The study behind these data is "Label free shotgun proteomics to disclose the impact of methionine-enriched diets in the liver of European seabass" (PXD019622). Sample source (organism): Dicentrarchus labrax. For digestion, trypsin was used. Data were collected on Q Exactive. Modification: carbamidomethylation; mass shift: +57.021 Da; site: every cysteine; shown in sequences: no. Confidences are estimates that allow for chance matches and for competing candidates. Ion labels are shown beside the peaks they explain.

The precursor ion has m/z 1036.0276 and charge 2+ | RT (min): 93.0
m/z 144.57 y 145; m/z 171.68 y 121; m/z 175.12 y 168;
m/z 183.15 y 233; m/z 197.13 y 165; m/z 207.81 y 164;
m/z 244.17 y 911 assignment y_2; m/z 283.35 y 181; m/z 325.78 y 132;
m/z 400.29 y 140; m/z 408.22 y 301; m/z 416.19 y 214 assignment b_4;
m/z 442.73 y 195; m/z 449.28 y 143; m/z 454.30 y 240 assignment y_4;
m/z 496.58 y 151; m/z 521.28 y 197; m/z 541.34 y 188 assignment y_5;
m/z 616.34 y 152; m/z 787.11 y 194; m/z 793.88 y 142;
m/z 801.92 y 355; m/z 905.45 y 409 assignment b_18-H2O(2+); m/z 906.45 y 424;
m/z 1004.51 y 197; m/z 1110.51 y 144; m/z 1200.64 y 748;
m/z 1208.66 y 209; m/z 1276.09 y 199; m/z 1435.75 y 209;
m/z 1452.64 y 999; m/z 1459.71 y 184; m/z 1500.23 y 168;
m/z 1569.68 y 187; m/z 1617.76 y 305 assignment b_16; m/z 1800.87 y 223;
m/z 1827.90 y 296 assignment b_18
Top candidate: RGSDECAIESIAVAASPIPK
Est. probability: 0.90
Other contenders: nothing close
Modified residues: only the fixed ones; Elemental formula: C87H147N25O31S; Matched intensity: 26%; Cleavages seen: 4 of 19; Order taken from the database: R1-D4, E5-A15, P17-I18, P19-K20